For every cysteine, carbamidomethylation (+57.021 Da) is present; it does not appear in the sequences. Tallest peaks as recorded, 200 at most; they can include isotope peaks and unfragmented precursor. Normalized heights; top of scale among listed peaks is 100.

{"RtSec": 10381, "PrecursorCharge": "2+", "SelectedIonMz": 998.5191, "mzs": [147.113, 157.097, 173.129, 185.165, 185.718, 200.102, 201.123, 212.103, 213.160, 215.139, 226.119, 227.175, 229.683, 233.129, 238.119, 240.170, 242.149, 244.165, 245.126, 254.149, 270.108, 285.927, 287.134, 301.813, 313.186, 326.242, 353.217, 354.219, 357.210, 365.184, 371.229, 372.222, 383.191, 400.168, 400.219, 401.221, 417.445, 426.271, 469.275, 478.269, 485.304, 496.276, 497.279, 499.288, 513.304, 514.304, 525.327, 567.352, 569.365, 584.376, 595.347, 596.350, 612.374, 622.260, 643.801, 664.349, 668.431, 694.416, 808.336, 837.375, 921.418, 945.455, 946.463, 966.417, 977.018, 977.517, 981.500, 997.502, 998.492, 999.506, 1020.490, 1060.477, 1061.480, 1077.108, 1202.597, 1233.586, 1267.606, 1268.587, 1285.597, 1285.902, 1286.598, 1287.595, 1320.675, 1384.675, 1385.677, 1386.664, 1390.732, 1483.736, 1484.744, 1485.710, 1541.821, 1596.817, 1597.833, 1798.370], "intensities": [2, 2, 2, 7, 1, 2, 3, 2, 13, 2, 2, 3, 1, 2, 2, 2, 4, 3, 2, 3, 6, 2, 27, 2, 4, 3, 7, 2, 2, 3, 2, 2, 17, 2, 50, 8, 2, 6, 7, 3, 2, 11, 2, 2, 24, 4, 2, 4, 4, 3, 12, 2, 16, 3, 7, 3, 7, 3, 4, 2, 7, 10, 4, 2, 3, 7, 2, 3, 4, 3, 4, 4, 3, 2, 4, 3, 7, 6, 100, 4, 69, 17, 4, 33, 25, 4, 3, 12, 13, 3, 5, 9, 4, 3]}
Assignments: 147.113: y1; 365.184: y3; 478.269: y4; 664.349: y5; 945.455: y8; 1060.477: y9; 1285.597: y11; 1384.675: y12; 1483.736: y13; 1596.817: y14; 287.134: b2; 400.219: b3; 513.304: b4; 612.374: b5; 1267.606: y11-H2O; 1268.587: y11-NH3; 270.108: b2-NH3; 383.191: b3-NH3; 496.276: b4-NH3; 595.347: b5-NH3; 694.416: b6-NH3; 372.222: a3; 485.304: a4; 584.376: a5; 173.129: internal-LS-CO; 185.165: internal-LV-CO; 201.123: internal-LS; 213.160: internal-LV; 226.119: internal-PQ; 227.175: internal-LL; 326.242: internal-LLV; 622.260: internal-PQDGSH; 401.221: b3 isotope; 497.279: b4-NH3 isotope; 514.304: b4 isotope; 596.350: b5-NH3 isotope; 946.463: y8 isotope; 1061.480: y9 isotope; 1286.598: y11 isotope; 1287.595: y11 2nd isotope; 1385.677: y12 isotope; 1484.744: y13 isotope; 1597.833: y14 isotope
Top candidate: [+43.0058]-DKLLVVPQDGSHWLSMK (99%)
Modified residues: carbamylation on the N-terminus; Molecular formula: C89H142N24O26S; Theoretical neutral mass: 1995.0248 Da; Error: -0.6 ppm; Bonds covered: 11 of 16; From protein: UDP-glucuronosyltransferase 1A6 (UGT1A6, P19224); Protein positions: 27-43; Organism: Homo sapiens; Neutral mass: 1995.024 Da

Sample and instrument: The sample is from Homo sapiens. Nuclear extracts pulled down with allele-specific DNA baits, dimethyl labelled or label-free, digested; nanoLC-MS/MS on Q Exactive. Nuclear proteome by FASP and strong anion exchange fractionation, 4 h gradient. The spectra were recorded with HCD fragmentation.